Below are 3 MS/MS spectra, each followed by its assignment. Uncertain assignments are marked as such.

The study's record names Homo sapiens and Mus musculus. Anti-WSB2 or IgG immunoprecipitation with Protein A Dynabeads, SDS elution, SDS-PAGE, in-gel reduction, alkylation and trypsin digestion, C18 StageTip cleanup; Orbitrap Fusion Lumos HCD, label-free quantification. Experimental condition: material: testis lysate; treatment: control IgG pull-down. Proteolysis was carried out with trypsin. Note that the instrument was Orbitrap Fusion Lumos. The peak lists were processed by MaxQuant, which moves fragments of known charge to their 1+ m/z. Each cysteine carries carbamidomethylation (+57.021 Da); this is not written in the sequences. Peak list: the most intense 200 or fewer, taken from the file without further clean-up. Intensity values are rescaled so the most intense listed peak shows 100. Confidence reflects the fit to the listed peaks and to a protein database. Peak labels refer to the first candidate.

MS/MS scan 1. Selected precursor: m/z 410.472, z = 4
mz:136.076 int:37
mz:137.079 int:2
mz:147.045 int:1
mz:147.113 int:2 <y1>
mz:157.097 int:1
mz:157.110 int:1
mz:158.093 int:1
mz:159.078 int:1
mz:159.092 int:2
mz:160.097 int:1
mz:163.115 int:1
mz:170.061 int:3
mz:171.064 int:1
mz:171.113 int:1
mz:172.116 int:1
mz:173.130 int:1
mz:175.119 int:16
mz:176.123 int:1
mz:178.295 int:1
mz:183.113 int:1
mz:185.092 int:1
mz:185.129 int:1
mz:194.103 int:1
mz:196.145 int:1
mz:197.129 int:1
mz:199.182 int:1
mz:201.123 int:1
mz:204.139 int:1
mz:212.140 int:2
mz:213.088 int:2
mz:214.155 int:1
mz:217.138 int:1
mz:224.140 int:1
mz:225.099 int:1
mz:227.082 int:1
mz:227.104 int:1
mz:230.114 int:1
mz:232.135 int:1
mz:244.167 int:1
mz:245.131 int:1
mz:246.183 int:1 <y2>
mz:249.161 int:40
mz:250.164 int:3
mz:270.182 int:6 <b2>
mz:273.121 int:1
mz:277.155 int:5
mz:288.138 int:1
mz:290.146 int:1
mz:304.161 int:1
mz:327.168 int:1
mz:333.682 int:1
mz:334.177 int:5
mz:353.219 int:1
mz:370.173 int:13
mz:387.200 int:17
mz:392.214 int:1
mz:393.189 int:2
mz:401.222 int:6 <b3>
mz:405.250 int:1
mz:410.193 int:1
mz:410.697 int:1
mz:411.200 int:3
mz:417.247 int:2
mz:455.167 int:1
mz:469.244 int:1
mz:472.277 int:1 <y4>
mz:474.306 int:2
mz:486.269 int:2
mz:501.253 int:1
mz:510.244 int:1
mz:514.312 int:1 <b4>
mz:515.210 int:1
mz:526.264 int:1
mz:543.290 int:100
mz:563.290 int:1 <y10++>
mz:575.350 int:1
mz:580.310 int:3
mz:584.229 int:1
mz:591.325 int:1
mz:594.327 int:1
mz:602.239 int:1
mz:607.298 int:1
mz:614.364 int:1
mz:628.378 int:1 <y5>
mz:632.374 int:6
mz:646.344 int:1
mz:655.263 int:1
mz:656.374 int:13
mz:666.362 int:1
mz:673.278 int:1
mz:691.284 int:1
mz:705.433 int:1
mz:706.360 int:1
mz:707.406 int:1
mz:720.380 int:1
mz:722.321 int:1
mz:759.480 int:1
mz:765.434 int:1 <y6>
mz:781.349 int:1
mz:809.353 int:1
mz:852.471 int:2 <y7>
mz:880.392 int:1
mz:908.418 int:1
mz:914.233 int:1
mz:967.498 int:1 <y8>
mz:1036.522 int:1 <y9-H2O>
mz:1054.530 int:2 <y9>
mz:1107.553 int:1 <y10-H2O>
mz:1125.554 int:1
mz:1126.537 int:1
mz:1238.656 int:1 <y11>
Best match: IK[Formyl]MIASDSHRPEVK - outside chance; alternatively [Formyl]-IKMIASDSHRPEVK - outside chance

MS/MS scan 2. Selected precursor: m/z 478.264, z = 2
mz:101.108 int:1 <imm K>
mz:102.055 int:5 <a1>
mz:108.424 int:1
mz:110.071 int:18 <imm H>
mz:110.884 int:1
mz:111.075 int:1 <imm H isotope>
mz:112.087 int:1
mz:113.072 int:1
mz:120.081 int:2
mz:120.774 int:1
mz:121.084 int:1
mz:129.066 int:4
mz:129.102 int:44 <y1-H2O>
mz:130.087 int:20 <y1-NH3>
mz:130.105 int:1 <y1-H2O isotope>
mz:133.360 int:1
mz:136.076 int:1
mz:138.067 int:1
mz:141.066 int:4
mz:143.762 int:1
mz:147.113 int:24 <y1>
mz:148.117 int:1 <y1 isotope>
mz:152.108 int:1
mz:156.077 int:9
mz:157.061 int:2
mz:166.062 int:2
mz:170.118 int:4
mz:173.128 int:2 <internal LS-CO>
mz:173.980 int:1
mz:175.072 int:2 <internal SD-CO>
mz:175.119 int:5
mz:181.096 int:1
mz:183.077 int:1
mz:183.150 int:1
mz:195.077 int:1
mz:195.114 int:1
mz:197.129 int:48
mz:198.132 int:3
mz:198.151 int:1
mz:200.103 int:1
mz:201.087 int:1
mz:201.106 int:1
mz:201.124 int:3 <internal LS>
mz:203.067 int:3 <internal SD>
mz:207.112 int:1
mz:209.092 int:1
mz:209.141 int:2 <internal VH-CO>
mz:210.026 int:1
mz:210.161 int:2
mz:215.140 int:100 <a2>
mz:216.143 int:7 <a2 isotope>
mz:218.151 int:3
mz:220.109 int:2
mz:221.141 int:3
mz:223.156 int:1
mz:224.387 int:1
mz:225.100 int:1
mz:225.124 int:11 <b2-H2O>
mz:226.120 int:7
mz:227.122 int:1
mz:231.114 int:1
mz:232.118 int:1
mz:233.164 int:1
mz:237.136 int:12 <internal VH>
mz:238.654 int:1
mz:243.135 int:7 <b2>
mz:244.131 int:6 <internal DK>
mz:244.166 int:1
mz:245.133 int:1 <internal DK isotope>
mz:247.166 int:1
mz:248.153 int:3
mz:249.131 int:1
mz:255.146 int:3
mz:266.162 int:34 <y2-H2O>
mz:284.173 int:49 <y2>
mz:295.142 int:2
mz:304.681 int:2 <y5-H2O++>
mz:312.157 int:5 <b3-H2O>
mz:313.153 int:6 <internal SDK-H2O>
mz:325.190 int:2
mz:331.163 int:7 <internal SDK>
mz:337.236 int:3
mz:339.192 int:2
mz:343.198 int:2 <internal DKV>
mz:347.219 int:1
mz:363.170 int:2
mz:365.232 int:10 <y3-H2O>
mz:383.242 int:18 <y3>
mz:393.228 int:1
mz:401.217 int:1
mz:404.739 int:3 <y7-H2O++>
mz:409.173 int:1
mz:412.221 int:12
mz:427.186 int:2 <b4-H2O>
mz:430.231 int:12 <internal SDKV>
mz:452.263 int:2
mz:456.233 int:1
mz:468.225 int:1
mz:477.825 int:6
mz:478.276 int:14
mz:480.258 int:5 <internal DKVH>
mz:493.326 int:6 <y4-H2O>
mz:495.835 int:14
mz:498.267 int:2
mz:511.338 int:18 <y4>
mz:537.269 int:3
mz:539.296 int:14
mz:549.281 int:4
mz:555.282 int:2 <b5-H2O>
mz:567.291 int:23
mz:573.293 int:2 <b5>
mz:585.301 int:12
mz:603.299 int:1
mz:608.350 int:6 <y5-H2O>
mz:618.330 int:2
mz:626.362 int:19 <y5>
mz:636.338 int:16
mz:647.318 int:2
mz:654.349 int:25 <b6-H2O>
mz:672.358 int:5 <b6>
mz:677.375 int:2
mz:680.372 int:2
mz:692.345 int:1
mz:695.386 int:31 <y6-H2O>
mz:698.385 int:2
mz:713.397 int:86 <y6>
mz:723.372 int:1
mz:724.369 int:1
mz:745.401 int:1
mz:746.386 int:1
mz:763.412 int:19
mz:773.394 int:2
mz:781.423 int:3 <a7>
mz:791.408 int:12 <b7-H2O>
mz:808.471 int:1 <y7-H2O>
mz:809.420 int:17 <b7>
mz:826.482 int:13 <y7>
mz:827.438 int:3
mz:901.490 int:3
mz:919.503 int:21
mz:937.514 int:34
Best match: ELSDKVHK - secure

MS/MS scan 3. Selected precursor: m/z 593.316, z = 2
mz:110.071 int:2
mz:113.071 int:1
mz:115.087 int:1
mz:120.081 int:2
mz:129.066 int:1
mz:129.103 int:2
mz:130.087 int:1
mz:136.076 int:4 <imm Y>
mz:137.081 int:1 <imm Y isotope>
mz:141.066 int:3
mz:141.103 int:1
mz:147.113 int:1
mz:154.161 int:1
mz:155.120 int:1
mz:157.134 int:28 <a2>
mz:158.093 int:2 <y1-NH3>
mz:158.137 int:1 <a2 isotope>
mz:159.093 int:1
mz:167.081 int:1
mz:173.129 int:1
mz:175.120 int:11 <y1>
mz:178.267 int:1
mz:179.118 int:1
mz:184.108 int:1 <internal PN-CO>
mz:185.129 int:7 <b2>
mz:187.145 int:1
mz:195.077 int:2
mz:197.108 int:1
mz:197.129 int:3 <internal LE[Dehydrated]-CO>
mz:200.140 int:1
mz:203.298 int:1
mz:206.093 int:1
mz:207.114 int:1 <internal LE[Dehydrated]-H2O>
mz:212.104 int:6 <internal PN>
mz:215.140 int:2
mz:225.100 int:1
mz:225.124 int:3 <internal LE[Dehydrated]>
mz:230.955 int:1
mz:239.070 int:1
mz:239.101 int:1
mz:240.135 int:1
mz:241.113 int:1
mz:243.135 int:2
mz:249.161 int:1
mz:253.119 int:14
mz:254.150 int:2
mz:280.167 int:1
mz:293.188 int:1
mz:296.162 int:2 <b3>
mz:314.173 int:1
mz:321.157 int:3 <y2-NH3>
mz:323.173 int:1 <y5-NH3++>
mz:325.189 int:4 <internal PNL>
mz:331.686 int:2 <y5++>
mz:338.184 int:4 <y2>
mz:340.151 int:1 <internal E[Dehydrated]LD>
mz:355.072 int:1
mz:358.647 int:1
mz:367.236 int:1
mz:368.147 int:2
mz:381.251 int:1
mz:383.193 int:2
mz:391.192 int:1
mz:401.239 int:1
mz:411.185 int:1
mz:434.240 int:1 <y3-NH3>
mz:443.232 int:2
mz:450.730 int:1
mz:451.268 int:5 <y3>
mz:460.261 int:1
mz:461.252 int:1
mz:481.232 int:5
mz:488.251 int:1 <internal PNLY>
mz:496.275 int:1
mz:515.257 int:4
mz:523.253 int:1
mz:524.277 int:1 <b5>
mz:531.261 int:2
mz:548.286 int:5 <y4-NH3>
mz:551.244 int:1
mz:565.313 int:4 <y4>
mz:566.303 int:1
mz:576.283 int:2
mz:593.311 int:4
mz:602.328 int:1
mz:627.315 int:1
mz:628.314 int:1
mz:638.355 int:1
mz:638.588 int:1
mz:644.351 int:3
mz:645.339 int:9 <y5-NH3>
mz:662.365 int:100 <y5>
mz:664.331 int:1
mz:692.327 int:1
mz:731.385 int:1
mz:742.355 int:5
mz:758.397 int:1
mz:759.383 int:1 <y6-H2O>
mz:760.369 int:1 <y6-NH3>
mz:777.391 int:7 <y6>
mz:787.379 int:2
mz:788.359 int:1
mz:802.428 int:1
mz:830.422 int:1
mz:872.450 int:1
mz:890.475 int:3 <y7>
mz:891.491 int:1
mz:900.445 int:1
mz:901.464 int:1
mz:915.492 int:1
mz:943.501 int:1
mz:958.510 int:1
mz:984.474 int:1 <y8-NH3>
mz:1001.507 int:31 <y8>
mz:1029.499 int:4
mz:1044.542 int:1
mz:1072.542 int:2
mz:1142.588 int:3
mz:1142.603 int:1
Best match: ALE[Dehydrated]LDPNLYR - probable